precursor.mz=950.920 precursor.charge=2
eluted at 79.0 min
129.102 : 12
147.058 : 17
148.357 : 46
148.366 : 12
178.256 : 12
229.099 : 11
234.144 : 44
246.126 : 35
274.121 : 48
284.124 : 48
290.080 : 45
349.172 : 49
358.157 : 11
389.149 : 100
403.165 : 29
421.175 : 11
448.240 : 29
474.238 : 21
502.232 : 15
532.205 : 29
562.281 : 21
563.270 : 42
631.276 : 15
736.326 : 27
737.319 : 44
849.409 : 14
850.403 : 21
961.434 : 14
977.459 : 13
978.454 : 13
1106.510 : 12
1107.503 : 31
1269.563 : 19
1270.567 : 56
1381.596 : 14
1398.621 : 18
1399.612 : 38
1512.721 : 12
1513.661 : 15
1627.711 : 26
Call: VC[+71.0371]DIEYEQLC[+71.0371]N[+0.9840]VDSK
Estimated confidence: 80%
Also possible: VC[+71.0371]DIEYEQ[+0.9840]LC[+71.0371]NVDSK (prob. 10%)
The fragments leave the site open.
What each peak is for the first candidate: 389.149: b3, 1270.567: y10, 349.172: y3, 274.121: b2, 290.080: int C[+71.0371]D, 234.144: y2, 737.319: y6, 563.270: y5, 1399.612: y11, 246.126: a2, 1107.503: y9, 532.205: int C[+71.0371]DIE, 448.240: y4, 403.165: int C[+71.0371]DI, 1627.711: y13, 474.238: a4, 850.403: y7, 502.232: b4, 631.276: b5, 1381.596: y11-H2O, 961.434: y8-NH3, 978.454: y8, 129.102: y1-H2O

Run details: Peptides were generated by digestion with trypsin. Fragmentation was carried out by HCD.